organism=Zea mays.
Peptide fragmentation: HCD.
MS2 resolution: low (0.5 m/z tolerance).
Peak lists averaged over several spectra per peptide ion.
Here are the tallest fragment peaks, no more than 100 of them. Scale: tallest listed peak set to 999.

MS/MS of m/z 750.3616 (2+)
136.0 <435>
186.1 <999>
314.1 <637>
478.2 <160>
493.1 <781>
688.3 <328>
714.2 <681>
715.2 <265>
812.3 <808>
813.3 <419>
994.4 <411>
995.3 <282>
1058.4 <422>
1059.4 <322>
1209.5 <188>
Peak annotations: 493.1 [y5]; 812.3 [y8]; 1058.4 [y10]; 186.1 [b2]; 314.1 [b3]; 688.3 [b6]; 1209.5 [b11]; 136.0 [Imm-Y]; 813.3 [y8 isotope]; 1059.4 [y10 isotope]
Interpretation: GKQQVM[Oxidation]VGYSDSGK, very likely
PTMs: oxidation on M6; Calculated monoisotopic mass: 1498.7086 Da; Intensity explained: 75%; Bond coverage: 6 of 13; Protein match: Phosphoenolpyruvate carboxylase 1 (PEP1, P04711); Protein's organism: Zea mays